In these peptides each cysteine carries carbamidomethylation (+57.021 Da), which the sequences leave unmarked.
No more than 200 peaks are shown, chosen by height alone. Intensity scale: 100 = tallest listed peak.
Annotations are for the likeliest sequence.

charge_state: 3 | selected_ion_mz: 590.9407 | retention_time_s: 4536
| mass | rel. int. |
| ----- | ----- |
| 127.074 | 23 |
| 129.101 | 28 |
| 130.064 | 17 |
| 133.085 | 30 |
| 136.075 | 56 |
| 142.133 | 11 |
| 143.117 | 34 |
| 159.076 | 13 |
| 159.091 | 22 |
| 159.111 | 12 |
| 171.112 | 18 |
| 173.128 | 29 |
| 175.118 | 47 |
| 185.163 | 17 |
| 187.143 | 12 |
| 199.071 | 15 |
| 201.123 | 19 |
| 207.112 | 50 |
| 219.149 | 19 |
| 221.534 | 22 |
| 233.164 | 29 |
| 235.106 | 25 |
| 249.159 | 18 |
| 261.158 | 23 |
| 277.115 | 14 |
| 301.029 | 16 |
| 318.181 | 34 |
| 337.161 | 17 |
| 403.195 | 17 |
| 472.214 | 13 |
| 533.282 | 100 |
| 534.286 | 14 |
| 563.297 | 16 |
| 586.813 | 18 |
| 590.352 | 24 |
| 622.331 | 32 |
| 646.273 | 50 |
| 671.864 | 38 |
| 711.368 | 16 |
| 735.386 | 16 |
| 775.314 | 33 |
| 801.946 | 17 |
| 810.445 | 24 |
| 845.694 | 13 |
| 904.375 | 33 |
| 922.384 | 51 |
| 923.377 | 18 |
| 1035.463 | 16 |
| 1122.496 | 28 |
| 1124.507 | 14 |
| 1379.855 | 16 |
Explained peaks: 175.118 [y1 +R] | 472.214 [y3 +CH] | 646.273 [y5 +SS] | 775.314 [y6 +E] | 922.384 [y7 +F] | 1035.463 [y8 +L] | 1122.496 [y9 +S] | 904.375 [y7-H2O] | 199.071 [b2-H2O]
Match: ESVSFVSLFESSCHR - high
Mods: only the fixed ones
Matched intensity: 22%
Bond coverage: 7 of 14
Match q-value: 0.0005
Taxon: Nitrospira moscoviensis
Stretches of unproven order: E1-V6, C13-H14

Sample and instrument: Taxonomy: Nitrospira moscoviensis. Experimental condition: run type: fraction series; strain: M-1; genome: NZ_CP011801.1; material: cells; medium: NOB mineral salts medium with nitrite; setting: membrane bioreactor, steady state; extract: soluble protein fraction, high pH reversed-phase fractionated; fraction: high pH fraction 8. Proteolytic enzyme: trypsin. What were the spectra measured on? Q Exactive.